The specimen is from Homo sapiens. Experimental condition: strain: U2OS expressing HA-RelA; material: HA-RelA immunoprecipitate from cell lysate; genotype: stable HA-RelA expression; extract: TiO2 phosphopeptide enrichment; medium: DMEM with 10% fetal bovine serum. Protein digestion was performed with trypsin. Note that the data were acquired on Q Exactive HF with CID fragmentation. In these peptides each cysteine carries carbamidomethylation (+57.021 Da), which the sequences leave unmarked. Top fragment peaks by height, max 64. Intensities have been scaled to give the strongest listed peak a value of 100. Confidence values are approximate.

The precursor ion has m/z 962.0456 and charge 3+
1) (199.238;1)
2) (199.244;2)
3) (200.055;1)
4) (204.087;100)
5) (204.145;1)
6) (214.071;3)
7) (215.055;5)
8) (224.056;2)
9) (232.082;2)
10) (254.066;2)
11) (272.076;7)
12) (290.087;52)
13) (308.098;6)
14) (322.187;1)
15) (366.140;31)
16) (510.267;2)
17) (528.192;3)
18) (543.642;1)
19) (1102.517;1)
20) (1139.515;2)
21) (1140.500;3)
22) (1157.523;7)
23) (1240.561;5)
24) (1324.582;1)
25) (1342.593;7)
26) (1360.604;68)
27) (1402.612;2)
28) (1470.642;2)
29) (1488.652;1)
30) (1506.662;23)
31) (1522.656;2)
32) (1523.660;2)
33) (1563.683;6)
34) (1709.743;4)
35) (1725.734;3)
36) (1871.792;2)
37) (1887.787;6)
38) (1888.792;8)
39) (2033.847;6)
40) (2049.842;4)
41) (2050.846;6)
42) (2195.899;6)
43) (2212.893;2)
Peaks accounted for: y2 +FR 322.187, y4 +ST 510.267, HexNAc oxonium 204.087, NeuGc-H2O oxonium 290.087, NeuGc oxonium 308.098, HexHexNAc oxonium 366.140, Hex2HexNAc oxonium 528.192, Y0 1157.523, Y1 1360.604, Y2 1563.683, Y3 1725.734, Y4 1887.787, Y5 2049.842, Y4 isotope 1888.792, Y5 isotope 2050.846
Likeliest peptide: EEQFNSTFR plus an N-glycan near 1727 Da; its composition is open
Certainty: 90%
Observed mass: 2883.115 Da